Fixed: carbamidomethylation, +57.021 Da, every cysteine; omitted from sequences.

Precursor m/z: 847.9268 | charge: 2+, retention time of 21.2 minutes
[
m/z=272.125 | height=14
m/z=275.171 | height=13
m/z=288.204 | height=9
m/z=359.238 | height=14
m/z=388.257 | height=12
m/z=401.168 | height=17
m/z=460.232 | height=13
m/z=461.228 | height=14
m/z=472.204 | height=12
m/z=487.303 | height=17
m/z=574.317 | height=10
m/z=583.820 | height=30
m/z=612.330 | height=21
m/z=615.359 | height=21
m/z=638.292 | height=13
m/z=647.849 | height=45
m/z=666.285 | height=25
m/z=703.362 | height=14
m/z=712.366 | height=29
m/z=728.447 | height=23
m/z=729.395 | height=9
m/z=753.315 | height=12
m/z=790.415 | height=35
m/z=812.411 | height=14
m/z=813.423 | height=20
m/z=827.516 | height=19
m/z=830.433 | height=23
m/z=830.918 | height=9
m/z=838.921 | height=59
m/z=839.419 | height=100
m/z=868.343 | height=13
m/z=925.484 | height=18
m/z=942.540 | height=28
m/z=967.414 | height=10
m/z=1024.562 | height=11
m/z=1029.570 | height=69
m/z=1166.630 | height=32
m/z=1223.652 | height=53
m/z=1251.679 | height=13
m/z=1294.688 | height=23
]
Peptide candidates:
1) N[+0.9840]GVEAGHSDVLQQAIR, probability 99%
Formula: C70H115N23O26 | Theoretical neutral mass: 1693.8384 Da | Error: +0.4 ppm | Intensity explained: 81% | Bond coverage: 13 of 15 | Protein: Iron-chelator utilization protein (MXAN_3639, Q1D697) | Residues: 200-215 | Neutral mass: 1693.839 Da
Interpreted peaks: 272.125: b3 | 288.204: y2 | 359.238: y3 | 401.168: b4 | 472.204: b5 | 487.303: y4 | 583.820: y10++ | 612.330: y11++ | 615.359: y5 | 638.292: a7 | 647.849: y12++ | 666.285: b7 | 703.362: y13-H2O++ | 712.366: y13++ | 728.447: y6 | 753.315: b8 | 790.415: y15++ | 827.516: y7 | 838.921: prec-H2O++ | 839.419: prec-NH3++ | 868.343: b9 | 942.540: y8 | 967.414: b10 | 1029.570: y9 | 1166.630: y10 | 1223.652: y11 | 1294.688: y12

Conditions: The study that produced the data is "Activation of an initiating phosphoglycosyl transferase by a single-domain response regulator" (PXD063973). The origin of the sample is Myxococcus xanthus DK 1622. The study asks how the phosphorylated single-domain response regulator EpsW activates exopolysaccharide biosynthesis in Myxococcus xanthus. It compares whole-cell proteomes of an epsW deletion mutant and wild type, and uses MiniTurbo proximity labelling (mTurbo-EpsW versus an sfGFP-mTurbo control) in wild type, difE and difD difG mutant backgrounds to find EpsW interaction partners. Cells grown exponentially in 1% CTT broth; whole-cell SLS lysis, trypsin digest and DIA, or biotin labelling, streptavidin pull-down and on-bead digest with DDA; nanoLC C18, Orbitrap Exploris 480, HCD. Proteolysis: trypsin. Instrument and fragmentation method: Orbitrap Exploris 480, HCD.